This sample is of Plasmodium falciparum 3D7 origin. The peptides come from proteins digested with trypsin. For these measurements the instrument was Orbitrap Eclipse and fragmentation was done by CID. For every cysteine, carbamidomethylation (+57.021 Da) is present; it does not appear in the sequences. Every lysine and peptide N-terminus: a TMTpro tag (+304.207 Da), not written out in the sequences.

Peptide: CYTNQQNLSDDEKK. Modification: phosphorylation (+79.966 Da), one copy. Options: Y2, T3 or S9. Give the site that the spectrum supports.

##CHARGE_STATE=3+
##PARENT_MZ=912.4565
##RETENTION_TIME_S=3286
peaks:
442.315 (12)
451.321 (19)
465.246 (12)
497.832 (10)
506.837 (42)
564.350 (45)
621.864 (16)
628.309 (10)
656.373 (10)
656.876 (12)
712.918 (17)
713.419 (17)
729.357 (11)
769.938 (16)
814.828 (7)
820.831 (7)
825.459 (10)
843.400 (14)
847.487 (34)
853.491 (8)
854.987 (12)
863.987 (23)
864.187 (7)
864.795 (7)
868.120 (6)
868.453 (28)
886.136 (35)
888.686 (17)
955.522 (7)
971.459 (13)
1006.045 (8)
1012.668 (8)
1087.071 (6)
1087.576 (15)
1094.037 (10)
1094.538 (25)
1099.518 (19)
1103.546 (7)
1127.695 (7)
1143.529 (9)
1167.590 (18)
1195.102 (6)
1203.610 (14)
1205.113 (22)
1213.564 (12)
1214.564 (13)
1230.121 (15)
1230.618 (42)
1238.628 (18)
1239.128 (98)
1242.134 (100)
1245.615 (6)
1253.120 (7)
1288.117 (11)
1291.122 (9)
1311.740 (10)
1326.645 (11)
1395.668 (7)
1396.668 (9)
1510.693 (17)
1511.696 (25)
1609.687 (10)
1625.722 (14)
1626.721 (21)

The fragment evidence, b4 at 843.400, b5 at 971.459 and b6 at 1099.518, agrees with S9 but not with T3. The observation of b4 at 843.400, b5 at 971.459 and b6 at 1099.518 is consistent with S9 and inconsistent with Y2. The residue carrying it is S9: CYTNQQNLS[Phospho]DDEKK.

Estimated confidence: 0.99
Assigned peaks: 451.321 is y1 | 442.315 is y2^2+ | 1012.668 is y3 | 506.837 is y3^2+ | 1127.695 is y4 | 564.350 is y4^2+ | 621.864 is y5^2+ | 465.246 is b1 | 628.309 is b2 | 729.357 is b3 | 843.400 is b4 | 971.459 is b5 | 1099.518 is b6 | 1213.564 is b7 | 1326.645 is b8 | 497.832 is y3-H2O^2+ | 1311.740 is y6-H3PO4 | 656.373 is y6-H3PO4^2+ | 712.918 is y7-H3PO4^2+ | 769.938 is y8-H3PO4^2+ | 1087.071 is y13-H3PO4^2+ | 1395.668 is b9-H3PO4 | 1510.693 is b10-H3PO4 | 1625.722 is b11-H3PO4 | 1094.037 is b13-H3PO4^2+ | 656.876 is y6-H3PO4^2+ iso1 | 713.419 is y7-H3PO4^2+ iso1 | 1087.576 is y13-H3PO4^2+ iso1 | 1094.538 is b13-H3PO4^2+ iso1 | 1214.564 is b7 iso1 | 1396.668 is b9-H3PO4 iso1 | 1511.696 is b10-H3PO4 iso1 | 1626.721 is b11-H3PO4 iso1